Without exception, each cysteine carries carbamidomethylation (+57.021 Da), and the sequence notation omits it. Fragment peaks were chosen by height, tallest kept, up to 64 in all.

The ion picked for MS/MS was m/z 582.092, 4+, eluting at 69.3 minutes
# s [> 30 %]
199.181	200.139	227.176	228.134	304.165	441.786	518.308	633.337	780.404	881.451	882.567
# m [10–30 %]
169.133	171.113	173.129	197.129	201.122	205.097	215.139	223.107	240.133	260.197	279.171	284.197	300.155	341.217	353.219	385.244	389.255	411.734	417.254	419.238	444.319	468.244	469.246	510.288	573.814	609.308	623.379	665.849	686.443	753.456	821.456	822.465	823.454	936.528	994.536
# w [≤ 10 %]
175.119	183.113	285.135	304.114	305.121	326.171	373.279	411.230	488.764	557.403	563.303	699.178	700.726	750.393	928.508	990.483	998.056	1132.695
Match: ILNLNNNLFHHIPVEIALLK
Confidence: confident
Modifications: none | Elemental formula: C109H177N29O27 | Matched intensity: 26% | Bonds covered: 11 of 19 | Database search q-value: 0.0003 | Taxon: Psylliodes chrysocephalus | Order not shown by the fragments: N5-H10, P13-V14, L19-K20
Assignments:
260.197 y2
373.279 y3
444.319 y4
557.403 y5
686.443 y6
882.567 y8
441.786 y8 2+
1132.695 y10
936.528 y16 2+
227.176 b2
341.217 b3
665.849 b11 2+
199.181 a2
326.171 internal-PVE
623.379 internal-PVEIAL
Likely also present: GLITFDVPFR, 2+, precursor 582.83. Ions: b2 171.113, y1 175.119, b3 284.197, b4 385.244, y3 419.238, y4 518.308, y5 633.337, y6 780.404, y7 881.451, y8 994.536

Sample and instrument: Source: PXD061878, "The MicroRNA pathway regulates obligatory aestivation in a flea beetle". Derived from Psylliodes chrysocephalus. Sample conditions: material: whole body, adult females (pool of 4). The digesting enzyme was trypsin. The fragmentation method was HCD, and the measurements were made on Q Exactive.